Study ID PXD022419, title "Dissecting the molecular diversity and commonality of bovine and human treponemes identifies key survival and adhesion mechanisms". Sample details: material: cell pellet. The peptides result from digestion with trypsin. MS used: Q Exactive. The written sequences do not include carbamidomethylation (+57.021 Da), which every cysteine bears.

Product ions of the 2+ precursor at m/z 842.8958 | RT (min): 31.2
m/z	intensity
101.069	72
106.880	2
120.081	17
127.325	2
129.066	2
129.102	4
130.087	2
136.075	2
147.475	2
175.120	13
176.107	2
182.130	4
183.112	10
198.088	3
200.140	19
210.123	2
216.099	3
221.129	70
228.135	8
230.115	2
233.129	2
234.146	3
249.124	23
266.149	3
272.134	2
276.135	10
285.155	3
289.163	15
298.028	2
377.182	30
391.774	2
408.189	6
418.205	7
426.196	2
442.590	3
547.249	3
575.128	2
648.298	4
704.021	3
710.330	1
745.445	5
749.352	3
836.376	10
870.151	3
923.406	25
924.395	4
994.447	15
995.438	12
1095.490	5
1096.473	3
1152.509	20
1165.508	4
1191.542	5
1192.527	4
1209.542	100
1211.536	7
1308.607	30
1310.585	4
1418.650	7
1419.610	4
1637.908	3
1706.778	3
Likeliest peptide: TFQVGGTASSTTEENR (confident, 99%)
Chemical formula: C68H109N21O29 | Calculated mass: 1683.7700 Da | Precursor mass error: +4.2 ppm | Share of listed intensity explained: 70% | Bond coverage: 14 of 15
Peak annotations:
| m/z | ion |
|---|---|
| 120.081 | imm. F |
| 175.120 | y1 |
| 198.088 | internal GGT-H2O |
| 200.140 | internal QV-CO |
| 216.099 | internal GGT |
| 221.129 | a2 |
| 228.135 | internal QV |
| 230.115 | internal GTA |
| 249.124 | b2 |
| 272.134 | y2-NH3 |
| 276.135 | internal FQ |
| 285.155 | internal QVG |
| 289.163 | y2 |
| 377.182 | b3 |
| 418.205 | y3 |
| 547.249 | y4 |
| 648.298 | y5 |
| 710.330 | y14-NH3++ |
| 749.352 | y6 |
| 836.376 | y7 |
| 923.406 | y8 |
| 994.447 | y9 |
| 1095.490 | y10 |
| 1152.509 | y11 |
| 1191.542 | y12-H2O |
| 1209.542 | y12 |
| 1308.607 | y13 |
| 1418.650 | y14-H2O |